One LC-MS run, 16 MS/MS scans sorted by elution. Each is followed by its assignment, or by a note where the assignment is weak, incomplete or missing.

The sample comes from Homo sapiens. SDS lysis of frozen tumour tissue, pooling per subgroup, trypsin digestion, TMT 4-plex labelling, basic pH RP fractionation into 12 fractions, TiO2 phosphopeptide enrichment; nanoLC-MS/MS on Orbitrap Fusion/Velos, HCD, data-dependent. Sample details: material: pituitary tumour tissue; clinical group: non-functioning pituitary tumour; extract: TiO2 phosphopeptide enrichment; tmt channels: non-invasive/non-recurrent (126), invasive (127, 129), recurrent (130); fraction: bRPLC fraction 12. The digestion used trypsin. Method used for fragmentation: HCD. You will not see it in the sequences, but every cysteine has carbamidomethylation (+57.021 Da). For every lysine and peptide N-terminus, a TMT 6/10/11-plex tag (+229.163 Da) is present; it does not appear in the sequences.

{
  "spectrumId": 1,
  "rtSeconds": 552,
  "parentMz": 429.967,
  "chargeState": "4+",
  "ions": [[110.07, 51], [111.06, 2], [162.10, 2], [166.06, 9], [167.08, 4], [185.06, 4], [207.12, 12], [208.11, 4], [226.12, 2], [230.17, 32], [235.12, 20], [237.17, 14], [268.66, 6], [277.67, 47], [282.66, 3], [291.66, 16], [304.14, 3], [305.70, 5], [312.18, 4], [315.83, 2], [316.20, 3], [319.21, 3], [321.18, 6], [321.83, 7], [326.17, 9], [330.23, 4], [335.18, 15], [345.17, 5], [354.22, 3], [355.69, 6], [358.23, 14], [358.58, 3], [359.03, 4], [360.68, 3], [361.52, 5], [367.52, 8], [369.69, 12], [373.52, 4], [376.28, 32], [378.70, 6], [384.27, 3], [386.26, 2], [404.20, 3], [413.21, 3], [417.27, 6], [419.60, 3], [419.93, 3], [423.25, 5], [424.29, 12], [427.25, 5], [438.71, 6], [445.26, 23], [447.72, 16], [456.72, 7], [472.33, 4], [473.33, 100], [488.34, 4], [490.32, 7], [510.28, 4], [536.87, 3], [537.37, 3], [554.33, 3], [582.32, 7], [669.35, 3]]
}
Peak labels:
  110.07 imm. H
  207.12 PH-CO internal
  230.17 whole tag
  235.12 PH internal
  237.17 y2 2+
  282.66 b3-H2O 2+
  291.66 b3 2+
  305.70 y3 2+
  326.17 b4-H2O 2+
  330.23 a1
  335.18 b4 2+
  354.22 y4 2+
  358.23 b1
  369.69 b5-H2O 2+
  376.28 y1
  378.70 b5 2+
  413.21 b6-H2O 2+
  417.27 a2
  427.25 b2-H2O
  445.26 b2
  456.72 b7-H3PO4 2+
  473.33 y2
  554.33 a3
  582.32 b3
  669.35 b4
Peptide candidates:
1. QSHSSSS[Phospho]PHPK | 0.35
2. QSHSSS[Phospho]SPHPK | 0.35
3. QSHSS[Phospho]SSPHPK | 0.25
From protein: Serine/arginine repetitive matrix protein 2 (SRRM2, Q9UQ35)
Residues: 833-843

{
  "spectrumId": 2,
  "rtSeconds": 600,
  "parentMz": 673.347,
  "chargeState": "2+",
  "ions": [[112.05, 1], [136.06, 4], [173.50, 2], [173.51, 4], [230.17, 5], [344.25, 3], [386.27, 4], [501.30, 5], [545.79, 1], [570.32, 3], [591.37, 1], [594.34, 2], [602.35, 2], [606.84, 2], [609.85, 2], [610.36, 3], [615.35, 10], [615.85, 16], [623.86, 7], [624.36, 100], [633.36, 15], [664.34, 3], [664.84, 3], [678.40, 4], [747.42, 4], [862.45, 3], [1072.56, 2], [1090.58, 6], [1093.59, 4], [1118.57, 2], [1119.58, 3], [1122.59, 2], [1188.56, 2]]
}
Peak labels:
  230.17 whole tag
  386.27 b1
  501.30 b2
  570.32 b3-H3PO4
  591.37 y4
  624.36 precursor-H3PO4 2+
  664.34 precursor-H2O 2+
  664.84 precursor-NH3 2+
  678.40 y5
  747.42 y6-H3PO4
  862.45 y7-H3PO4
Peptide candidates:
1. RDS[Phospho]SGGTK | 0.95
Explained intensity: 58%
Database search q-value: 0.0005
From protein: 5'-AMP-activated protein kinase subunit beta-1 (PRKAB1, Q9Y478)
Residues: 22-29

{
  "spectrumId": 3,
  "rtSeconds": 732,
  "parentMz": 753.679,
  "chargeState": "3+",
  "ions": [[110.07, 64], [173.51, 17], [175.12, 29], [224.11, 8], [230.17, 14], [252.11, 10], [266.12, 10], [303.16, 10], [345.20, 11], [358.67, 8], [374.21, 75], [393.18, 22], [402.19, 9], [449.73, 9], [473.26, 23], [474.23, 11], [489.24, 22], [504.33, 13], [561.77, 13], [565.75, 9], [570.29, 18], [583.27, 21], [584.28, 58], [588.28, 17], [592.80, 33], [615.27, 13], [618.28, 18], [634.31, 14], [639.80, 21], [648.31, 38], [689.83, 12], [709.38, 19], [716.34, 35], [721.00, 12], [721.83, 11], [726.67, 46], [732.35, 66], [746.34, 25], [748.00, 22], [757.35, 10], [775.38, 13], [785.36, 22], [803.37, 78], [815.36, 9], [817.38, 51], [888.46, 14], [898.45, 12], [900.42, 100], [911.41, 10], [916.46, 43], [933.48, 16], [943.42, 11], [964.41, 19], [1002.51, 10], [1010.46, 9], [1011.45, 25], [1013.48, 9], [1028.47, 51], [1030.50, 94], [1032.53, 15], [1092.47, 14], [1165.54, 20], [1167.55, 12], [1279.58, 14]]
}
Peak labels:
  110.07 imm. H
  175.12 y1
  224.11 NH-CO internal
  230.17 whole tag
  252.11 NH internal
  266.12 HQ internal
  345.20 b1
  374.21 y3
  474.23 b2
  489.24 y4
  583.27 y10-CH4SO 2+
  584.28 b8 2+
  588.28 b3
  615.27 y10 2+
  618.28 y5
  639.80 b9-NH3 2+
  648.31 b9 2+
  716.34 b4
  721.83 b10 2+
  732.35 precursor-CH4SO 3+
  746.34 y6
  748.00 precursor-NH3 3+
  757.35 b11 2+
  775.38 a5
  785.36 b5-H2O
  803.37 b5
  817.38 y7
  888.46 a6
  898.45 b6-H2O
  900.42 y8-CH4SO
  916.46 b6
  943.42 b14 2+
  964.41 y8
  1002.51 a7
  1013.48 b7-NH3
  1028.47 y9-CH4SO
  1030.50 b7
  1092.47 y9
  1165.54 y10-CH4SO
  1167.55 b8
  1279.58 y11-CH4SO
Peptide candidates:
1. DENQSINHQM[Oxidation]AQEDAQR | 0.99
Explained intensity: 76%
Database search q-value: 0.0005
From protein: Annexin A7 (ANXA7, P20073)
Residues: 332-348

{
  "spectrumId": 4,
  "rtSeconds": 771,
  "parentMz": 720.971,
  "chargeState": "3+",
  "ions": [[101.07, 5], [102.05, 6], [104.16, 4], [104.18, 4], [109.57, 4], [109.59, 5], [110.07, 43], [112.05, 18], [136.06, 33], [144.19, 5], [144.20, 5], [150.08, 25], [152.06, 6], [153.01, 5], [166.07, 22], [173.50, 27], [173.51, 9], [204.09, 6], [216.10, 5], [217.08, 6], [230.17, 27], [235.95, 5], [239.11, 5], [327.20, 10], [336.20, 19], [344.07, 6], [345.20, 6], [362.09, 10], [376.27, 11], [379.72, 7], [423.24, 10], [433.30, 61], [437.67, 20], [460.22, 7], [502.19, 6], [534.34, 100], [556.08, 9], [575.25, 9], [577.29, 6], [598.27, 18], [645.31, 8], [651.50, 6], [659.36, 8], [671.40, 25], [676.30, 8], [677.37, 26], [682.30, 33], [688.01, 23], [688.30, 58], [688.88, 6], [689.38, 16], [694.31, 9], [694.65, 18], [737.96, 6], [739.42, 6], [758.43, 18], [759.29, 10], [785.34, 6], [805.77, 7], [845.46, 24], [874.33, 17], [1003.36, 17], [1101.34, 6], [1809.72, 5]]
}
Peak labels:
  101.07 imm. Q
  102.05 imm. E
  110.07 imm. H
  216.10 SQ internal
  217.08 ES internal
  230.17 whole tag
  239.11 HT internal
  327.20 y4-H2O 2+
  336.20 y4 2+
  345.20 b1
  376.27 y1
  379.72 y5 2+
  423.24 y6 2+
  433.30 y2
  460.22 b2
  534.34 y3
  575.25 b3
  671.40 y4
  758.43 y5
  759.29 b5-H3PO4
  805.77 b12-NH3 2+
  845.46 y6
  874.33 b6-H3PO4
  1003.36 b7-H3PO4
  1101.34 b7
Peptide candidates:
1. DDDS[Phospho]DDESQSSHTGK | 0.99
Explained intensity: 48%
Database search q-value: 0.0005
From protein: E3 UFM1-protein ligase 1 (UFL1, O94874)
Residues: 455-469

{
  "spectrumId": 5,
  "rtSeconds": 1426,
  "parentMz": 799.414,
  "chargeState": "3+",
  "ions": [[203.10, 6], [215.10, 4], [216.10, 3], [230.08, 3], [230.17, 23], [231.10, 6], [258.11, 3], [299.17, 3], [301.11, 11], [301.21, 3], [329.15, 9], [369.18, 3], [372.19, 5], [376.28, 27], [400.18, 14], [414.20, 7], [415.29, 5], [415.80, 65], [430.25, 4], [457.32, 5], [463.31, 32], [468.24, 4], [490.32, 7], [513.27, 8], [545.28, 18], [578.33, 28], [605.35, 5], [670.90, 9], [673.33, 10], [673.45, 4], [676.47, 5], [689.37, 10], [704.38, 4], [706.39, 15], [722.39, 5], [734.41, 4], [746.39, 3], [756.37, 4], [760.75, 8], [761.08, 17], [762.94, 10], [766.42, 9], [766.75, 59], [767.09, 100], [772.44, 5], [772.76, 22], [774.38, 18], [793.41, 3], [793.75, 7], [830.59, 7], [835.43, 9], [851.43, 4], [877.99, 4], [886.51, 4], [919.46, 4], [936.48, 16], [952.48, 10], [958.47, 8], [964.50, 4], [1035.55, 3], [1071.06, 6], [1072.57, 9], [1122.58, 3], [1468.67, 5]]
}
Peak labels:
  230.17 whole tag
  301.21 b1
  369.18 PSPS internal
  376.28 y1
  415.80 y3 2+
  430.25 b2
  457.32 y4-H3PO4 2+
  545.28 b3
  670.90 y8-H3PO4 2+
  673.33 b5
  746.39 a6
  756.37 b6-H2O
  762.94 y10-H3PO4 2+
  766.75 precursor-H3PO4 3+
  767.09 precursor-H3PO4 3+ M+1
  774.38 b6
  793.41 precursor-H2O 3+
  793.75 precursor-NH3 3+
  830.59 y3
  958.47 b8
  1468.67 b13-H3PO4
Peptide candidates:
1. AEDGATPSPSNET[Phospho]PKK | 0.95
Explained intensity: 53%
From protein: Myristoylated alanine-rich C-kinase substrate (MARCKS, P29966)
Residues: 138-153

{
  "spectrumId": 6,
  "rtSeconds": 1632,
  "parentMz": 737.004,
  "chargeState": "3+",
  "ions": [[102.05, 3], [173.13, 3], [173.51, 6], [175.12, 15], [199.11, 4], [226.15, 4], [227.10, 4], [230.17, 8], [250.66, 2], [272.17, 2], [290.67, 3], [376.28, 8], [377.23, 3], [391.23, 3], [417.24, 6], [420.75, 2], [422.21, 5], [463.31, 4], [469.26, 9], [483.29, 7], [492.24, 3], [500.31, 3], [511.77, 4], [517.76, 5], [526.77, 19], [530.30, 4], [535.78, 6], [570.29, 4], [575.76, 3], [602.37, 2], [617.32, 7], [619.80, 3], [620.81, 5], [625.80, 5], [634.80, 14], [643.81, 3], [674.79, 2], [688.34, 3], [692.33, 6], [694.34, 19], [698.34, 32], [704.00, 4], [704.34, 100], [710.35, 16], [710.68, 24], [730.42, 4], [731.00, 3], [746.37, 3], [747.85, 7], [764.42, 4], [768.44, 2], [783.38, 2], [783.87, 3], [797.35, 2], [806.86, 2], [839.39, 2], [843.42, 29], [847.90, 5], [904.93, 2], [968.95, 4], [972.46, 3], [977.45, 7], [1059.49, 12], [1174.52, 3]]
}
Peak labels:
  102.05 imm. E
  175.12 y1
  199.11 EP-CO internal
  227.10 EP internal
  230.17 whole tag
  250.66 b3 2+
  290.67 b4-NH3 2+
  391.23 b6 2+
  417.24 y3
  422.21 y7 2+
  469.26 b8-H3PO4 2+
  483.29 b3-NH3
  500.31 b3
  526.77 b9-H3PO4 2+
  570.29 b10-H3PO4 2+
  575.76 b9 2+
  617.32 y5
  634.80 b11-H3PO4 2+
  674.79 b11-H2O 2+
  704.34 precursor-H3PO4 3+
  731.00 precursor-H2O 3+
  746.37 y6
  747.85 b13-H3PO4 2+
  764.42 b6-NH3
  783.38 b14-H3PO4 2+
  783.87 b14-H3PO4 2+ M+1
  843.42 y7
  847.90 b15-H3PO4 2+
  968.95 b17-H3PO4 2+
  972.46 y8
  1059.49 y9
  1174.52 y10
Peptide candidates:
1. GRGPPSSS[Phospho]DSEPEAELER | 0.50
2. GRGPPSS[Phospho]SDSEPEAELER | 0.45
From protein: Hepatoma-derived growth factor-related protein 2 (HDGFL2, Q7Z4V5)
Residues: 390-407

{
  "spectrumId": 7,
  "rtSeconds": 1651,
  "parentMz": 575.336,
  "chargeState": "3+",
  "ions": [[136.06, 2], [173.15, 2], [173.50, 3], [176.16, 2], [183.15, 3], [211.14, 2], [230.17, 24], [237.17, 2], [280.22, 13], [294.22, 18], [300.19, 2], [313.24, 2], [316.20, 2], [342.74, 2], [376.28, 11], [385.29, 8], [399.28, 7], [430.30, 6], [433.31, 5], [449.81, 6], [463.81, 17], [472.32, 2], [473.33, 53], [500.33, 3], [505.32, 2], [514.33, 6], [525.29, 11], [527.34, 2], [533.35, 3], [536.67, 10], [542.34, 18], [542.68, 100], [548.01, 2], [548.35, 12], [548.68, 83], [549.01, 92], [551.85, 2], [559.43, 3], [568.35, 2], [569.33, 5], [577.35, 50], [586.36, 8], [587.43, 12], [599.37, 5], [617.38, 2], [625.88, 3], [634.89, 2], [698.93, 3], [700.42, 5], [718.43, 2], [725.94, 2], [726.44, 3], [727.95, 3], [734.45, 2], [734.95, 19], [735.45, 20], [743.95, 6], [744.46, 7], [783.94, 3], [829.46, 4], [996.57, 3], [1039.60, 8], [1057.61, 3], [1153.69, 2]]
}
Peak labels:
  183.15 PI-CO internal
  211.14 PI internal
  230.17 whole tag
  237.17 y2 2+
  294.22 b1 2+
  300.19 y4-H3PO4 2+
  342.74 b2 2+
  376.28 y1
  399.28 b3 2+
  463.81 b4 2+
  473.33 y2
  505.32 b5-H2O 2+
  514.33 b5 2+
  542.34 y3-H3PO4
  542.68 precursor-H3PO4 3+
  559.43 a1
  569.33 precursor-H2O 3+
  577.35 b7-H3PO4 2+
  587.43 b1
  599.37 y4-H3PO4
  625.88 b8-H3PO4 2+
  700.42 y5-H3PO4
  829.46 y6-H3PO4
  1039.60 y8-H3PO4
  1153.69 b7-H3PO4
Peptide candidates:
1. KPIETGS[Phospho]PK | 0.98
Explained intensity: 50%
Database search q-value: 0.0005
From protein: Serine/arginine-rich splicing factor 11 (SRSF11, Q05519)
Residues: 443-451

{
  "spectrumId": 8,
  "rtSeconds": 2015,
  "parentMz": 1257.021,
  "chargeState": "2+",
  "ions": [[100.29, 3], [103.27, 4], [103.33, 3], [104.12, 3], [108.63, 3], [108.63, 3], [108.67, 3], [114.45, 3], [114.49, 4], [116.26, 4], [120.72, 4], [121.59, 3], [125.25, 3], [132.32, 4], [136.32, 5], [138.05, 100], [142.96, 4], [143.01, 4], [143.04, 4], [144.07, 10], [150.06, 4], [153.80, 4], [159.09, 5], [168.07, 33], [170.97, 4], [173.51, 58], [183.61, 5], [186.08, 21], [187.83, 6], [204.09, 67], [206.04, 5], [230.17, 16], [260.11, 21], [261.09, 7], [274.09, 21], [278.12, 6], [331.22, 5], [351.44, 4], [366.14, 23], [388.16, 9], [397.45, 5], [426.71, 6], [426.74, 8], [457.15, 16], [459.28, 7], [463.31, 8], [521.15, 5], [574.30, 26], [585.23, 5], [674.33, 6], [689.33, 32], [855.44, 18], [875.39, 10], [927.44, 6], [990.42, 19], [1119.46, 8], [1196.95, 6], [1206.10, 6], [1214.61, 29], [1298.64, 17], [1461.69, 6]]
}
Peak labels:
  150.06 y1
  159.09 imm. W
  230.17 whole tag
  260.11 y2-H2O
  261.09 y2-NH3
  278.12 y2
  331.22 b1
  388.16 y3-H2O
  459.28 b2
  574.30 b3
  689.33 b4
  875.39 b6
  990.42 b7
  1119.46 b8
Peptide candidates:
1. TQDDGEDENNTWNGNSTQQM | 0.90
Explained intensity: 24%
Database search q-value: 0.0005
From protein: UBX domain-containing protein 4 (UBXN4, Q92575)
Residues: 489-508

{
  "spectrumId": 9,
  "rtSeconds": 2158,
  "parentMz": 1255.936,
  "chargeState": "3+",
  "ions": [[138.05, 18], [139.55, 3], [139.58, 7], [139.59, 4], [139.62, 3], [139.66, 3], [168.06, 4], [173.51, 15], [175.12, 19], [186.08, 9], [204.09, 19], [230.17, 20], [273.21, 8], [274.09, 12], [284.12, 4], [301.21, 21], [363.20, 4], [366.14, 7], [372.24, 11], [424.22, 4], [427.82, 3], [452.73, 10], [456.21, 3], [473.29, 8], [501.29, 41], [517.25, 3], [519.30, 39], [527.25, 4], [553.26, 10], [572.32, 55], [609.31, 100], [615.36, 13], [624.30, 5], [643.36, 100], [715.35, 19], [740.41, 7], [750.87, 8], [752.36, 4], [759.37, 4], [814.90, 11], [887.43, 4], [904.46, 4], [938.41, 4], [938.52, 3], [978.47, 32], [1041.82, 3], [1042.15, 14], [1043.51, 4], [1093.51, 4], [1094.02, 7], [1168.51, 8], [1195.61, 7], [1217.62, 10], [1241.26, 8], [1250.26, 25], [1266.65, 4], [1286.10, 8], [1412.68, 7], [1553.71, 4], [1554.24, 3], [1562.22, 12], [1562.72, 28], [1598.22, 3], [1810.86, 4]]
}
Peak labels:
  175.12 y1
  230.17 whole tag
  273.21 a1
  284.12 APD internal
  301.21 b1
  372.24 b2
  424.22 PPTQ internal
  452.73 y8 2+
  456.21 PTQE internal
  473.29 a3
  501.29 b3
  517.25 y9 2+
  519.30 y4
  527.25 PTQEA internal
  553.26 PPTQE internal
  572.32 b4
  609.31 y11 2+
  615.36 a5
  624.30 PPTQEA internal
  643.36 b5
  715.35 y13 2+
  740.41 b6
  750.87 y14 2+
  759.37 y7-NH3
  814.90 y15 2+
  887.43 y8-NH3
  904.46 y8
  938.52 b8
  978.47 y18 2+
  1093.51 y20 2+
  1195.61 b10
  1217.62 y11
  1250.26 precursor-NH3 3+
  1266.65 b11
  1286.10 y24 2+
  1412.68 y13-NH3
  1553.71 y29-NH3 2+
  1562.22 y29 2+
  1562.72 y29 2+ M+1
  1810.86 b16
Peptide candidates:
1. AAEAAPPTQEAQGETEPTEQAPDALEQAADTSRR | 0.99
Explained intensity: 80%
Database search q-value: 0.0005
From protein: Cell cycle and apoptosis regulator protein 2 (CCAR2, Q8N163)
Residues: 447-480

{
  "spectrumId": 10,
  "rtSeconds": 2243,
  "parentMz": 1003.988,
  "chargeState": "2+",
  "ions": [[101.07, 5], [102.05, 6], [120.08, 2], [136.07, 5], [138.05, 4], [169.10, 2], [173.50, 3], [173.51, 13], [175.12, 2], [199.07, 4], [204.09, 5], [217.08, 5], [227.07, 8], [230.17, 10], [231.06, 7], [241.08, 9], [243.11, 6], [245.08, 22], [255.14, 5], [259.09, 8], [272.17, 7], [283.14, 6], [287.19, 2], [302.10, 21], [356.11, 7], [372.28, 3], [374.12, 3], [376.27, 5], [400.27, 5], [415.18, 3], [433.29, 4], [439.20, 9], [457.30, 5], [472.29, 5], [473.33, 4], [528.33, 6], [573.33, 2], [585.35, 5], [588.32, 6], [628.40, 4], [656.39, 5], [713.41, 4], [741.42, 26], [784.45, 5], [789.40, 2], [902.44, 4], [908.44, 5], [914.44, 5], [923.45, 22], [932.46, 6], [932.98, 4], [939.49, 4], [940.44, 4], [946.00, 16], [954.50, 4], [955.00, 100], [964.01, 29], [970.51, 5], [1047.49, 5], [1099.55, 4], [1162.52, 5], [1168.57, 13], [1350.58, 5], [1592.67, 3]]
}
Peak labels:
  102.05 imm. E
  169.10 PA internal
  175.12 y1
  230.17 whole tag
  241.08 EE-H2O internal
  255.14 y2-NH3
  259.09 EE internal
  272.17 y2
  287.19 b1
  372.28 a2
  400.27 b2
  457.30 b3
  472.29 y4
  528.33 b4
  573.33 y5
  585.35 b5
  628.40 a6
  656.39 b6
  713.41 b7
  741.42 y7
  784.45 b8
  939.49 y9-H3PO4
  955.00 precursor-H3PO4 2+
  970.51 b10
  1099.55 b11
  1168.57 b12-H3PO4
Peptide candidates:
1. GLGAGAGAGEES[Phospho]PATSLPR | 0.99
Explained intensity: 48%
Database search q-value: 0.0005
From protein: Membrane-associated progesterone receptor component 2 (PGRMC2, O15173)
Residues: 79-97

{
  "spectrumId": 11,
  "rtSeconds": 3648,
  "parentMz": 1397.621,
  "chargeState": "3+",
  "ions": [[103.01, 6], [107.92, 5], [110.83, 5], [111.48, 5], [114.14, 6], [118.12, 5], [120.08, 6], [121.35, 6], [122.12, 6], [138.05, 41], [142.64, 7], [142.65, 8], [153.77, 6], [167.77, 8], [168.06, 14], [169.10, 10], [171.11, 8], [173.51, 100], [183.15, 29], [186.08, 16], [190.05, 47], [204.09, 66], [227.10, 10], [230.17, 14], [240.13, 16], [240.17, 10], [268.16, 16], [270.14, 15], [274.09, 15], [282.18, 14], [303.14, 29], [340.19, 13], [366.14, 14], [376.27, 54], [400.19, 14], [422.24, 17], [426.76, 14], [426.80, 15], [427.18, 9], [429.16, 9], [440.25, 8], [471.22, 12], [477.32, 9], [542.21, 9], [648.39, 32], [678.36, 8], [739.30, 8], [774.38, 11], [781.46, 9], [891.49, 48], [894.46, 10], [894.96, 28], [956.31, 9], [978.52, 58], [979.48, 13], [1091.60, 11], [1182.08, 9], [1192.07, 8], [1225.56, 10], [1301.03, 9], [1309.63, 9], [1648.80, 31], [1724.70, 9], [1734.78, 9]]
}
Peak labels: none
Peptide candidates: none found

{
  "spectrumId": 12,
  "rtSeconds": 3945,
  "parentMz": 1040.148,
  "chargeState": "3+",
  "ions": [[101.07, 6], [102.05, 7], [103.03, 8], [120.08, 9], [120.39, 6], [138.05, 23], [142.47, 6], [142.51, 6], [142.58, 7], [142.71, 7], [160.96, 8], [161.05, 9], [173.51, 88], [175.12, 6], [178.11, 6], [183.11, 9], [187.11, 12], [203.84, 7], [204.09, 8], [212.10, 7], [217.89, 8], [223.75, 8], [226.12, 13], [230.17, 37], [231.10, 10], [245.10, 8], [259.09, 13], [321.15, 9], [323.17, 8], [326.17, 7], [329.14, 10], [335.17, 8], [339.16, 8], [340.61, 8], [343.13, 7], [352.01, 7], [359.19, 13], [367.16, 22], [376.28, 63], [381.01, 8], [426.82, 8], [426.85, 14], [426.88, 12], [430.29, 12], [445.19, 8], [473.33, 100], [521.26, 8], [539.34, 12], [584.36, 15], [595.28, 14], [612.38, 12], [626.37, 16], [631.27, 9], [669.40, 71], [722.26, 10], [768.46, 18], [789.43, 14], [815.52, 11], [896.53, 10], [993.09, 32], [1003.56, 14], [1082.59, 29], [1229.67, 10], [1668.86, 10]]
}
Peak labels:
  101.07 imm. Q
  102.05 imm. E
  230.17 whole tag
  376.28 y1
  430.29 b2
  539.34 y2
  584.36 b4
  626.37 y3
  789.43 y4
  1003.56 y6
Peptide candidates:
1. SLPGES[Phospho]EEM[Oxidation]MEEVDQVTLYSYK | 0.50
2. SLPGES[Phospho]EEMM[Oxidation]EEVDQVTLYSYK | 0.35
From protein: Inter-alpha-trypsin inhibitor heavy chain H2 (ITIH2, P19823)
Residues: 55-76

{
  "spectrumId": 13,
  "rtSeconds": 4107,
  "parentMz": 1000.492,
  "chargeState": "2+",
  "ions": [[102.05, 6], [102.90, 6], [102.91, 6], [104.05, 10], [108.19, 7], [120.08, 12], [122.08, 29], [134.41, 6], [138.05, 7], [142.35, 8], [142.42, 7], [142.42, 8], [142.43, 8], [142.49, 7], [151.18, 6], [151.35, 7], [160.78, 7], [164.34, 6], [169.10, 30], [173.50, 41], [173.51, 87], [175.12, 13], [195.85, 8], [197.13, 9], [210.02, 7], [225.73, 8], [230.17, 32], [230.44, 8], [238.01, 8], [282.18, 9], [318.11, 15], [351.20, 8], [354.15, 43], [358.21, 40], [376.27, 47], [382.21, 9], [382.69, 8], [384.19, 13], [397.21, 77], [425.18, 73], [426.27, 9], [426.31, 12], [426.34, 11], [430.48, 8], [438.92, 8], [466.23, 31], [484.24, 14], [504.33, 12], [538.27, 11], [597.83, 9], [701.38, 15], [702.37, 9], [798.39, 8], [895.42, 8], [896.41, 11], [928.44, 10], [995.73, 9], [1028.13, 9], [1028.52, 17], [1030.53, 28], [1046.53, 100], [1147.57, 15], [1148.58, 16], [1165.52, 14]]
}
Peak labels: none
Peptide candidates: no peptide assigned

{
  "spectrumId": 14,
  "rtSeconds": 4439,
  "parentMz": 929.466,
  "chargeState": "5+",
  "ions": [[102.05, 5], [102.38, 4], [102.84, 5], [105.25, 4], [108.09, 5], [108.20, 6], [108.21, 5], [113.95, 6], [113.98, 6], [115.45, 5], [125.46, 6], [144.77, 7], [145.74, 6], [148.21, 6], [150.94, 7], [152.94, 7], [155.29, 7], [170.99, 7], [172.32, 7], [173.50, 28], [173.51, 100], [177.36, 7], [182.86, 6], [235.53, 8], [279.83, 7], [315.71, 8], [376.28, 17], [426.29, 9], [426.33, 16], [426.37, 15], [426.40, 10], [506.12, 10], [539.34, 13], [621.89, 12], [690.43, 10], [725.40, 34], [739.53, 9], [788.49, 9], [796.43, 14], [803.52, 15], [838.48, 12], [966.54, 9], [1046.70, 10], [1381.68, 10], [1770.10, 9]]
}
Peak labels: none
Peptide candidates: unknown

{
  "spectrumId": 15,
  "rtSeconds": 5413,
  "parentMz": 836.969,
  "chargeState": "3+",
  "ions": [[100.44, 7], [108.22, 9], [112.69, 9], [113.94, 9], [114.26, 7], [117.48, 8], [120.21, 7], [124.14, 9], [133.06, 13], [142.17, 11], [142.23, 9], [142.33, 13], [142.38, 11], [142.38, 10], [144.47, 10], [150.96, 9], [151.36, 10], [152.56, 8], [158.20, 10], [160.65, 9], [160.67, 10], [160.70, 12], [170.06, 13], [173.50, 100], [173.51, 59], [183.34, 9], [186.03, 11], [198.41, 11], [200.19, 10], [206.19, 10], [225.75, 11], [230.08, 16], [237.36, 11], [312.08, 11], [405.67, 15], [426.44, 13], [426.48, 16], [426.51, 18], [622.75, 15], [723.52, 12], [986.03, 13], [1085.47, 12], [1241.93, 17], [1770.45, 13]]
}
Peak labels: none
Peptide candidates: no peptide assigned

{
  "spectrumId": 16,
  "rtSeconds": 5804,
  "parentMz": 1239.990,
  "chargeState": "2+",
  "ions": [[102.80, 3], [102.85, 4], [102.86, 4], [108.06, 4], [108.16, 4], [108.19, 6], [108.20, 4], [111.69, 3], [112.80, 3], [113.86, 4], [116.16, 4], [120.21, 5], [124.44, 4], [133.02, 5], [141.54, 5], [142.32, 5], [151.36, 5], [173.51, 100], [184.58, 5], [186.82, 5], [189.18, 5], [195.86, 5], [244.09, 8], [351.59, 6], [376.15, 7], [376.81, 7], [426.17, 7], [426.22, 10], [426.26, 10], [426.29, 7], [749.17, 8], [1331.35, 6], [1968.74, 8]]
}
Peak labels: none
Peptide candidates: not identified